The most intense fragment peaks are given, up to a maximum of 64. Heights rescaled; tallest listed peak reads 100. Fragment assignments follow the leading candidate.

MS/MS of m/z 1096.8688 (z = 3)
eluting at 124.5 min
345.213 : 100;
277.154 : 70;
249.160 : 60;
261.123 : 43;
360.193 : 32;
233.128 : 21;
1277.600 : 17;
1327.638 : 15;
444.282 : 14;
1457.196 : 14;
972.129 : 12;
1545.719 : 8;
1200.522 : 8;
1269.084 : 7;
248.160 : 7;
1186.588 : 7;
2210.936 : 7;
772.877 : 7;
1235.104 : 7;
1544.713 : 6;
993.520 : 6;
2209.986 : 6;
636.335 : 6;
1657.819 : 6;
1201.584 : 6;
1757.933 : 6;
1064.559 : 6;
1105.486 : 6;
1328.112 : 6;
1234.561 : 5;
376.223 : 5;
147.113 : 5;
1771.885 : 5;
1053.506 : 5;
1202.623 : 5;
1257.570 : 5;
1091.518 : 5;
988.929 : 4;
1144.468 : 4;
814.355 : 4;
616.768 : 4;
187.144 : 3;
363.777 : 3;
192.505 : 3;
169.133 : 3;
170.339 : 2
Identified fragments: y1 +K at 147.113, y2 +T at 248.160, y3 +P at 345.213, y4 +V at 444.282, y9 at 993.520, y10 +A at 1064.559, y14 at 1544.713, y14^2 at 772.877, y15 +I at 1657.819, y23^2 at 1277.600, y26^2 +PYV at 1457.196, b2 +IY at 277.154, b3 +V at 376.223, b5 +PY at 636.335, y23-NH3^2 at 1269.084, a2 at 249.160, int. PY-CO at 233.128, int. PY at 261.123, int. YVP at 360.193, y14 M+1 at 1545.719
Peptide: IYVPYVSTQGSC[Carbamidomethyl]YIIDNNHASSDLFVPTK
Conf.: probable, 90%
Also possible: none
PTMs: carbamidomethylation on C12; Formula: C148H222N36O47S; Protein match: Fibrinogen C-terminal domain-containing protein (Bd2579, Q6MK34); Position in protein: 35-63; Protein's organism: Bdellovibrio bacteriovorus; Neutral mass: 3287.585 Da; Residues the ladder does not order: I1-Y2, P4-Y5, S7-I14, D16-H19, S21-F25

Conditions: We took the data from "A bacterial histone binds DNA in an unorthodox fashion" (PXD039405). enzyme=trypsin. Fragmentation type: HCD.